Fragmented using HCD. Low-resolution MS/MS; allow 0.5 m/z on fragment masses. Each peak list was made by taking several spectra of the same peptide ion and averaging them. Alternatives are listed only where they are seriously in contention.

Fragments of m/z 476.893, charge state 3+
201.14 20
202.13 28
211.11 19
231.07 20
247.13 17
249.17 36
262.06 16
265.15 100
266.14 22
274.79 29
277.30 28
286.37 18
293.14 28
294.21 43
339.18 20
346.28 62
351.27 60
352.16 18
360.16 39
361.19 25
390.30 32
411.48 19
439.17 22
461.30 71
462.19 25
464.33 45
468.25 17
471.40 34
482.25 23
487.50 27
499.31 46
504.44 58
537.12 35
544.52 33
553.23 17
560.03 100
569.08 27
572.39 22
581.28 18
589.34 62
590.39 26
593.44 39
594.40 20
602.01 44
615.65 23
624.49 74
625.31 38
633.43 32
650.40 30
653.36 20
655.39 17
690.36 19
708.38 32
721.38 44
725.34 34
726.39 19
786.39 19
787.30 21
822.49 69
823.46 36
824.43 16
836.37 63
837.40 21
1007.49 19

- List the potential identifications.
  YEEGKNDELGFK [firm]

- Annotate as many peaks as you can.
  a2 (265.15), y7 (822.49), b7 (836.37), b5-18 (589.34), y3 (351.27), y9^2+ (504.44), y4 (464.33), b6 (721.38), y2 (294.21), y5 (593.44), y7 isotope (823.46), y6 (708.38), y11^2+ (633.43), b2 (293.14), y10^2+ (569.08), b5-18 isotope (590.39), b7 isotope (837.40), y5 isotope (594.40), y9 (1007.49), y6-18 (690.36), y3 isotope (352.16)

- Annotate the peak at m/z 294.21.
  The signal at m/z 294.21 corresponds to y2, namely the last 2 residues (FK), charge 1+.

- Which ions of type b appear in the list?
  b2, b6 and b7.

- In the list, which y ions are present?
  y2, y3, y4, y5, y6, y7, y9, y10 and y11.